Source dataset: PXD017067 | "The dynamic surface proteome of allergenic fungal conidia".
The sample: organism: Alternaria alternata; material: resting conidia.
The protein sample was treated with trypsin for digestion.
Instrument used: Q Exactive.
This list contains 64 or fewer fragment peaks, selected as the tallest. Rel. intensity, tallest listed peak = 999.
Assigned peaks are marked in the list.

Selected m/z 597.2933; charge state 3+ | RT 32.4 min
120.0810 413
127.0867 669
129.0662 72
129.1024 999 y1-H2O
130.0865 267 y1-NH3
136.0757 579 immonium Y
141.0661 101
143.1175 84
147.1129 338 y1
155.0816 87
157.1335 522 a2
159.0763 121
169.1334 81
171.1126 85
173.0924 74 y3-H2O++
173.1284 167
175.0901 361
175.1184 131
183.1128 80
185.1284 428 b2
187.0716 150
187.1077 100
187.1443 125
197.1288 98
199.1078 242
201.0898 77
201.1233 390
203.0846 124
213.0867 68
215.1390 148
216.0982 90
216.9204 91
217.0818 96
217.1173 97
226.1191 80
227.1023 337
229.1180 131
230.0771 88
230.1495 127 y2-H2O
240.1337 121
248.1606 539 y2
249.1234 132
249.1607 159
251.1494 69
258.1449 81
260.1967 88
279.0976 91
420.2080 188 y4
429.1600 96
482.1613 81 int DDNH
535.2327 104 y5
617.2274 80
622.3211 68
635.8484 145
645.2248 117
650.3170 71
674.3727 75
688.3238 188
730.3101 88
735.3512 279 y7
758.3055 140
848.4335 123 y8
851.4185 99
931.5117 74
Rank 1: IAIYDDNHISIDGDTK (prob. 0.90)
Modifications: none
Molecular formula: C77H120N20O29
Calculated mass: 1788.8530 Da
Error: +2.8 ppm
Matched intensity: 40%
Peptide ends: one end was not made by the enzyme